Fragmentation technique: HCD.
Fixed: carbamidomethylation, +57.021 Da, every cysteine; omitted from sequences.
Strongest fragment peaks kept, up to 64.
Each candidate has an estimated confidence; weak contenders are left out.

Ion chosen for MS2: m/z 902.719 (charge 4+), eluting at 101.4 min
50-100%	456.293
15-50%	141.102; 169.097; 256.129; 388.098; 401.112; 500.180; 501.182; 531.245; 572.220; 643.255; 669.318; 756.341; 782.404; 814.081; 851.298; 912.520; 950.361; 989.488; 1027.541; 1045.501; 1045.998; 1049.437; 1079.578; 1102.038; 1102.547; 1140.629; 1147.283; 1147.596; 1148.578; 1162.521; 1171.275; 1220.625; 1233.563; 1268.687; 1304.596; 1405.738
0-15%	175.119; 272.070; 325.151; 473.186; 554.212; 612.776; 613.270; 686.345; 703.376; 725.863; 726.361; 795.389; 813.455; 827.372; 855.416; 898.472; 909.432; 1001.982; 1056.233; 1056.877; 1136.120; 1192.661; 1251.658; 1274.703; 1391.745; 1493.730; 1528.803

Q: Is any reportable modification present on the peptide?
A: No.

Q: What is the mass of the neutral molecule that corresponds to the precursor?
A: 3606.847 Da, calculated as (m/z − 1.00728) × 4.

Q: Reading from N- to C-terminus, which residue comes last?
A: Arginine, written R.

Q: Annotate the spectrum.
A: y1 (175.12), y4 (456.29), y8 (912.52), y9 (1027.54), y10 (1140.63), y11 (1268.69), y12 (1405.74), y12++ (703.38), y19++ (1079.58), y20++ (1136.12), y21++ (1192.66), b2 (169.10), b3 (256.13), b8 (827.37), b10++ (531.25), b11++ (612.78), b12++ (669.32), b13++ (725.86), y11-NH3 (1251.66), b4-H2O (325.15), a2 (141.10), parent-NH3++++ (898.47), b13++ 13C (726.36)

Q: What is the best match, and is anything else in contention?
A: PASSVCPQPHYLLPDTNVLLHQIDVLEDPAIR
How sure: near certain, 99%

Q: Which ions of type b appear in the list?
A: b2, b3, b8, b10, b11, b12 and b13.